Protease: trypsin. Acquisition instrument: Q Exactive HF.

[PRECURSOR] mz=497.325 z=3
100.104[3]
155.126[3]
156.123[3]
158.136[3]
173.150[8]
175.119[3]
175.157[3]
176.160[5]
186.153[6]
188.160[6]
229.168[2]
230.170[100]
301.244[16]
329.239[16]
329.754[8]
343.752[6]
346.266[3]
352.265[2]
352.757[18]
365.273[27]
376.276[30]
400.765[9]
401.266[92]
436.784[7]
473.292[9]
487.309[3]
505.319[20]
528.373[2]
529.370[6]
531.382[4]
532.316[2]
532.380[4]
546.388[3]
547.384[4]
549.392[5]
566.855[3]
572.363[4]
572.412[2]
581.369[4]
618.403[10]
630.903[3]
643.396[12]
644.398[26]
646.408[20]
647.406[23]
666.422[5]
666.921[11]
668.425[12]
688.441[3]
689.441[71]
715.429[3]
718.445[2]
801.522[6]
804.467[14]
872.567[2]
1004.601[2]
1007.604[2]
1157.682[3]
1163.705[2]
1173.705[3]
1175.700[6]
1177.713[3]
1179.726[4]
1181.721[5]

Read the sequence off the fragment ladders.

The 3+ precursor ion, m/z 497.325, has neutral mass 1488.953 Da.

y-ion series, C-terminus onward, starting at 19.018 (water plus a proton):
y1 376.276: +357.258 = K(+229.16)
y2 505.319: +129.043 = E
y3 618.403: +113.084 = L/I
y4 689.441: +71.038 = A
y5 804.467: +115.026 = D
From the last y ion to the intact peptide (MH+): 685.49 = a mass that would fit K(+229.16) + V, after taking off the terminal +229.16

The b series is read from the N-terminus and starts from a proton (1.007):
b1 329.239: +328.232 = V with the terminal +229.16
b3 801.522: +472.283 = a mass that would fit D + K(+229.16)
b4 872.567: +71.045 = A
Step from the final b ion to the whole peptide (MH+ - H2O): 599.38 = residues left unassigned

Joining the ladders at b 329.239 and y 804.467: 357.26 = K(+229.16)

The assignment is (tmt)-VK(tmt)DALEK(tmt), and calculation gives its mass as 1488.948 Da. The steps do not tell L from I, so the letters chosen there are not shown by the ladders.

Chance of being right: 99%
Peak labels: 230.170 [cleaved tag], 401.266 [b3++], 689.441 [y4], 376.276 [y1], 505.319 [y2], 301.244 [a1], 329.239 [b1], 804.467 [y5], 618.403 [y3], 473.292 [int. K(tmt)D], 436.784 [b4++], 343.752 [b2++], 801.522 [b3], 572.363 [y6-H2O++], 581.369 [y6++], 487.309 [y2-H2O], 872.567 [b4]